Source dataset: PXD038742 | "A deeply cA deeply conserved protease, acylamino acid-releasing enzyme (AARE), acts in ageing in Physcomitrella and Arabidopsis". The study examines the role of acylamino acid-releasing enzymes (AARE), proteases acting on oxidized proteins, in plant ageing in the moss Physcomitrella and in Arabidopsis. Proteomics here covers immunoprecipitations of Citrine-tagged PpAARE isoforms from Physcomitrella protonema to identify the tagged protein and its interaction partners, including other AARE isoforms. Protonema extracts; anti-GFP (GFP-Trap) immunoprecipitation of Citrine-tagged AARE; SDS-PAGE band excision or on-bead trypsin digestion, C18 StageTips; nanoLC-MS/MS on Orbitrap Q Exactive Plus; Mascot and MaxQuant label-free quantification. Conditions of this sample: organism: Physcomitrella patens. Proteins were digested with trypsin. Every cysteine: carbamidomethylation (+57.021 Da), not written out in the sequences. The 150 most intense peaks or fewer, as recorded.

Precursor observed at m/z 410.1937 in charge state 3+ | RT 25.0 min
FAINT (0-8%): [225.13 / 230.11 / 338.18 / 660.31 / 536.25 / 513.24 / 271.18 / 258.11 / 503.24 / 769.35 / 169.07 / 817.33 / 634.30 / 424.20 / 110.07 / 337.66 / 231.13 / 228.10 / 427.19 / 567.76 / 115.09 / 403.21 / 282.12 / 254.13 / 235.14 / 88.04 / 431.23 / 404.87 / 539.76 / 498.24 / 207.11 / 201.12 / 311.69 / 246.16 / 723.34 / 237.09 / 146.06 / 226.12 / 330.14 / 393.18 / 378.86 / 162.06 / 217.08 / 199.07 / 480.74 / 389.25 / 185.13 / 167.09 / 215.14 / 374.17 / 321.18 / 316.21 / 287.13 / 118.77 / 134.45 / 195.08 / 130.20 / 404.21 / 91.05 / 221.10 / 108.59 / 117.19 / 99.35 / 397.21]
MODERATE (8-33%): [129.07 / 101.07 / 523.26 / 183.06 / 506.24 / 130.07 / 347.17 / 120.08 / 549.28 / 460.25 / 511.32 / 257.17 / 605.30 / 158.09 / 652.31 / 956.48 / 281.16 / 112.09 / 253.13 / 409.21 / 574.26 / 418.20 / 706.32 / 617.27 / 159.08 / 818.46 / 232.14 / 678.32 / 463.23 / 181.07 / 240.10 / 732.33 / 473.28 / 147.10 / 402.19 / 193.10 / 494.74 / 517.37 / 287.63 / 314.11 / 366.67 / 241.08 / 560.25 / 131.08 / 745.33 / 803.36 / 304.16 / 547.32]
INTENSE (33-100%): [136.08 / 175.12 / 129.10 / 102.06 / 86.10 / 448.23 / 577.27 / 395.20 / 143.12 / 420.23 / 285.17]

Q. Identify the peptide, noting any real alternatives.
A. RGAYEEQGYR
Est. probability: 99%
Alternatives: none

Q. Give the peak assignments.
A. 136.08 (immonium Y), 175.12 (y1), 102.06 (immonium E), 448.23 (b4), 577.27 (b5), 395.20 (y3), 420.23 (a4), 285.17 (b3), 101.07 (immonium Q), 523.26 (y4), 506.24 (y4-NH3), 549.28 (a5), 257.17 (a3), 158.09 (y1-NH3), 652.31 (y5), 112.09 (immonium R-NH3), 706.32 (b6), 678.32 (a6), 560.25 (b5-NH3), 338.18 (y2), 634.30 (y5-H2O)

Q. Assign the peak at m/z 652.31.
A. Identity of m/z 652.31: y5 - the last 5 residues (EQGYR), charge 1+.

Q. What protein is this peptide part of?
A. Uncharacterized protein (LOC112280399, A0A7I4DE27, Physcomitrium patens), residues 70 to 79.

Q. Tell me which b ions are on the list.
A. b3, b4, b5 and b6.